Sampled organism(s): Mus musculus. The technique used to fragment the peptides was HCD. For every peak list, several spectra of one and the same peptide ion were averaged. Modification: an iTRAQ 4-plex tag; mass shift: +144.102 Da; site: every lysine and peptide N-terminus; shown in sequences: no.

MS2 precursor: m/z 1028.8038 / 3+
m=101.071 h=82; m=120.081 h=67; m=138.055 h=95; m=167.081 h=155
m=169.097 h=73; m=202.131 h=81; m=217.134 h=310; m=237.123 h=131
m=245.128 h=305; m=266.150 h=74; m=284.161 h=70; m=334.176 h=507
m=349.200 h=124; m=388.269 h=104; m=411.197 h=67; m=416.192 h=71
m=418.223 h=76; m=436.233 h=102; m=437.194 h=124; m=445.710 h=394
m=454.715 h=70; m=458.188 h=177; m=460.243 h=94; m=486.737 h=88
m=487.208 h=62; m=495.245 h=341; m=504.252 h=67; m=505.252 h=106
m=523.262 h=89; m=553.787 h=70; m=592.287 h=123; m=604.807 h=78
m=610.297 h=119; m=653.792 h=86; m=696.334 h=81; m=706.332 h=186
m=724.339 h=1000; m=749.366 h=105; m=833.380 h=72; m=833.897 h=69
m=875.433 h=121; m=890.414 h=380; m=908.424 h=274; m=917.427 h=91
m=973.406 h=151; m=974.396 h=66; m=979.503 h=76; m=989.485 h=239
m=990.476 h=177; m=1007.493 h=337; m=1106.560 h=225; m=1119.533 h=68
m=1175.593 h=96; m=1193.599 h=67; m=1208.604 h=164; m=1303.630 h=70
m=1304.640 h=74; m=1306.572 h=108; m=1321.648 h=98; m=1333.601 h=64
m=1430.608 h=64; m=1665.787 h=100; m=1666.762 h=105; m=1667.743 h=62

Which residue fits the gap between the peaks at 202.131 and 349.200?
A gap of 147.069 fits phenylalanine (F), residue mass 147.068.

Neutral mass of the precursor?
The value is 3083.390 Da, the product of (m/z − 1.00728) and 3.

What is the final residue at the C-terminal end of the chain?
Alanine (A)

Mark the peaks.
237.123: y2 +FA; 334.176: y3 +P; 749.366: y7; 1306.572: y11; 653.792: y11 2+; 202.131: b1 +G; 349.200: b2 +F; 436.233: b3 +S; 523.262: b4 +S; 610.297: b5 +S; 724.339: b6 +N; 908.424: b8 +PS; 1007.493: b9 +V; 1106.560: b10 +V; 1193.599: b11 +S; 1321.648: b12 +Q; 1208.604: y11-H3PO4; 604.807: y11-H3PO4 2+; 1665.787: y16-H3PO4; 418.223: b3-H2O; 592.287: b5-H2O; 706.332: b6-H2O; 890.414: b8-H2O; 989.485: b9-H2O; 990.476: b9-NH3; 1175.593: b11-H2O; 1303.630: b12-H2O; 1304.640: b12-NH3; 1119.533: b21-H3PO4 2+; 979.503: a9; 169.097: int. PA; 217.134: int. PF-CO; 245.128: int. PF; 266.150: int. PSV-H2O; 284.161: int. PSV; 416.192: int. PFGN; 458.188: int. PASSD; 101.071: imm. Q; 120.081: imm. F; 1666.762: y16-H3PO4 iso1; 1667.743: y16-H3PO4 iso2

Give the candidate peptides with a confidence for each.
GFSSSNPSVVSQPASSDPHRS[+79.9663]PFGNPFA (99%)

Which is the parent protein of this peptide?
Disabled homolog 2 (Dab2, P98078), residues 739 to 766.

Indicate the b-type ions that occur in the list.
b1, b2, b3, b4, b5, b6, b8, b9, b10, b11 and b12.